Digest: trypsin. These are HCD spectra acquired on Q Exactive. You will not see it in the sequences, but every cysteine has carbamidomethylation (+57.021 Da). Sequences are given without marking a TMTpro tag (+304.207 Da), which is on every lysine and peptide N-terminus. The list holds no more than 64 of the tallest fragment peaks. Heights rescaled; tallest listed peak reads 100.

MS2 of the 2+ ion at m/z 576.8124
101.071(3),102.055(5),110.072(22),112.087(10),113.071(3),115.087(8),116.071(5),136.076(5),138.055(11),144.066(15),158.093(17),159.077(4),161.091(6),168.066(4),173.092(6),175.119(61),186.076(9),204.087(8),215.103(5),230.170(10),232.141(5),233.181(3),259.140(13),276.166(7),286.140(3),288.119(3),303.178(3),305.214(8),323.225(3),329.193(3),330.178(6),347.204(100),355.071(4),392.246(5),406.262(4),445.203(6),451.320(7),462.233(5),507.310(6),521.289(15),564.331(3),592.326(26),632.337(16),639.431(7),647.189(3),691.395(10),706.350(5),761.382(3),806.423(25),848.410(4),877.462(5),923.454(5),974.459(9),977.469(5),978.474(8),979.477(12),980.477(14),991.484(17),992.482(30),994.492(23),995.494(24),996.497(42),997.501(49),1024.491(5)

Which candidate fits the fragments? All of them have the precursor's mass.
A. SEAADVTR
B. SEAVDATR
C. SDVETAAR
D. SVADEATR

Answer: B, SEAVDATR.

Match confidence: confident, 99%
Assigned peaks: 347.204 y3; 175.119 y1; 592.326 b3; 806.423 b5; 158.093 y1-NH3; 632.337 y6; 521.289 b2; 259.140 y2-NH3; 691.395 b4; 112.087 imm(R-NH3); 305.214 cleaved tag; 276.166 y2; 330.178 y3-NH3; 173.092 internal AT; 445.203 y4-NH3; 215.103 internal VD; 877.462 b6; 462.233 y4; 392.246 b1; 102.055 imm(E); 761.382 y7; 288.119 internal DAT; 329.193 y3-H2O; 564.331 a3; 286.140 internal AVD